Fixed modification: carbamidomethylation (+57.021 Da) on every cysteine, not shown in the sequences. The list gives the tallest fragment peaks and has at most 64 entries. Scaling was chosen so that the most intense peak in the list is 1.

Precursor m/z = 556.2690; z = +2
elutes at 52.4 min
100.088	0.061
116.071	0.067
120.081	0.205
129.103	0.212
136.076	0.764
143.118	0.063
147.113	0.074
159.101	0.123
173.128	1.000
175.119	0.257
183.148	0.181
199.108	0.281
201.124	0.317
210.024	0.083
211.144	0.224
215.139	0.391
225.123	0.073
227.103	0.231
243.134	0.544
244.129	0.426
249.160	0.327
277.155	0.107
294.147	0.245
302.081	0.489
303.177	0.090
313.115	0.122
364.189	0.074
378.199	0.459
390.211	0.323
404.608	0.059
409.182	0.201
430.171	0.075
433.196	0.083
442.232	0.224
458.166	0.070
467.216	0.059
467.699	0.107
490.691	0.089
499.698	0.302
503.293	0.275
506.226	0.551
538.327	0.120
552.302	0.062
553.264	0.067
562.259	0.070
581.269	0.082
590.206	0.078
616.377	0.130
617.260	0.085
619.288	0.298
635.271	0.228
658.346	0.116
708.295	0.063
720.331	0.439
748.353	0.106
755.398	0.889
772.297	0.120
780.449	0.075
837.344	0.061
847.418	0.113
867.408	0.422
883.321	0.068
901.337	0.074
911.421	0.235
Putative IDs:
* SIYLEPDM[Oxidation]K (99%)
Modifications: oxidation on M8
Molecular formula: C49H78N10O17S
Calculated mass: 1110.5267 Da
Precursor mass error: -2.9 ppm
Bonds covered: 7 of 8
Cleavage: one end was not made by the enzyme
Order not fixed by the main ion series: S1-I2
Annotation:
ion	m/z
y1-H2O	129.103
immonium Y	136.076
y1	147.113
a2	173.128
b2	201.124
y2	294.147
b3	364.189
y3	409.182
y4-CH4SO	442.232
y4	506.226
y5-H2O	617.260
y5	635.271
y6	748.353
y7-CH4SO	847.418
y7	911.421

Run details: Sample conditions: organism: Liquorilactobacillus hordei; strain: TMW 1.1822; material: whole culture cells; treatment: none (single culture); time: 10 hour; medium: water kefir medium. Digestion of the proteins employed trypsin. The mass spectrometer used was Q Exactive HF, with HCD as the fragmentation method.